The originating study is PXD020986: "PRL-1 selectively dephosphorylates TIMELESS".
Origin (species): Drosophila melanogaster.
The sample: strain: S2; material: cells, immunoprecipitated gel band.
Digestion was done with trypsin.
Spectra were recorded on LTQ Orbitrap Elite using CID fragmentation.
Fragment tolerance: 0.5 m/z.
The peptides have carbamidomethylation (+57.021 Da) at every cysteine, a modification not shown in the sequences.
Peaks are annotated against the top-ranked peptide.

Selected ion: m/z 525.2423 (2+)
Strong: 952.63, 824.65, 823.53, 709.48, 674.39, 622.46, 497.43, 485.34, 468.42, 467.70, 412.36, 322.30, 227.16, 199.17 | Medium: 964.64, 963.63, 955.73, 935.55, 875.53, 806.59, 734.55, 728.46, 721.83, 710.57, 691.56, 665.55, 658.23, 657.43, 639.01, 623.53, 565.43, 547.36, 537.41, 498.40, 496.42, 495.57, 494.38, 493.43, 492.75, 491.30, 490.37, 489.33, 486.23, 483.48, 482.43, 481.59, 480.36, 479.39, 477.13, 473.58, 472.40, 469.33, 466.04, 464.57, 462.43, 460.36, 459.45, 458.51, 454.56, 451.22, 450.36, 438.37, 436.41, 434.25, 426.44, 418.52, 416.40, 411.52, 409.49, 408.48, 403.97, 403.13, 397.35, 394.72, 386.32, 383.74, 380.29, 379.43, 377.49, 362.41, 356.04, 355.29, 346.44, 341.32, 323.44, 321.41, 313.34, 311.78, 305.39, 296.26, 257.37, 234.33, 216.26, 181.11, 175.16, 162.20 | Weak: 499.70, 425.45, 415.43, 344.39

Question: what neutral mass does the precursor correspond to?
Neutral mass: 1048.470 Da; formula: (m/z − 1.00728) × 2.

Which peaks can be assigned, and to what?
175.16 [y1], 199.17 [a2], 227.16 [b2], 311.78 [y4++], 313.34 [a3], 322.30 [y2], 341.32 [b3], 355.29 [y5++], 412.36 [y6++], 485.34 [y3], 486.23 [y3 iso1], 537.41 [a5], 547.36 [b5-H2O], 565.43 [b5], 622.46 [y4], 623.53 [y4 iso1], 709.48 [y5], 710.57 [y5 iso1], 728.46 [b6], 823.53 [y6], 824.65 [y6 iso1], 875.53 [b7], 935.55 [y7-NH3], 952.63 [y7]

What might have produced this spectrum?
1. PENSHYFR 99%

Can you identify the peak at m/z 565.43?
The annotation at m/z 565.43 is b5, which stands for the first 5 residues (PENSH), charge 1+.

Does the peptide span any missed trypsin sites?
None.

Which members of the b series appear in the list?
b2, b3, b5, b6 and b7.

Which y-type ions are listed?
y1, y2, y3, y4, y5, y6 and y7.